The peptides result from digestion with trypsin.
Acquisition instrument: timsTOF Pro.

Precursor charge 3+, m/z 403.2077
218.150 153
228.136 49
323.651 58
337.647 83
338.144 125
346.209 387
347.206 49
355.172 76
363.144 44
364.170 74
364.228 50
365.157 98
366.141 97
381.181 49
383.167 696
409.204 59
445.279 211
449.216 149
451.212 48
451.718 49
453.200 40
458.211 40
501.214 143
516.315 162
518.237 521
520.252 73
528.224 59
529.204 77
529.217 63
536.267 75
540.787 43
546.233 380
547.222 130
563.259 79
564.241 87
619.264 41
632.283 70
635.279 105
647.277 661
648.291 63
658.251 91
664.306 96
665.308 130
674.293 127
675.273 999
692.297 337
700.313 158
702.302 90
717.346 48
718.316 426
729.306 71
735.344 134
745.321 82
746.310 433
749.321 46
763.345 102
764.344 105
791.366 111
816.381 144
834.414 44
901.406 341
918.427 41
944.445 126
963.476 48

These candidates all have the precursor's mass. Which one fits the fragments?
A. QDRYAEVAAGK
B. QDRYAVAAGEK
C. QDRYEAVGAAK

Best fit: C
Ion matches (b and y): 4 for A, 1 for B and 7 for C.

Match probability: 99%
Peak identities: 218.150 is y2, 346.209 is y4, 445.279 is y5, 516.315 is y6, 563.259 is b4, 692.297 is b5, 763.345 is b6, 383.167 is b3-NH3, 546.233 is b4-NH3, 674.293 is b5-H2O, 675.273 is b5-NH3, 337.647 is b5-H2O^2, 338.144 is b5-NH3^2, 745.321 is b6-H2O, 746.310 is b6-NH3, 451.212 is b8-H2O^2, 664.306 is a5, 735.344 is a6, 228.136 is int(AVG), 449.216 is int(RYE), 520.252 is int(RYEA), 564.241 is int(DRYE), 451.718 is b8-H2O^2 iso1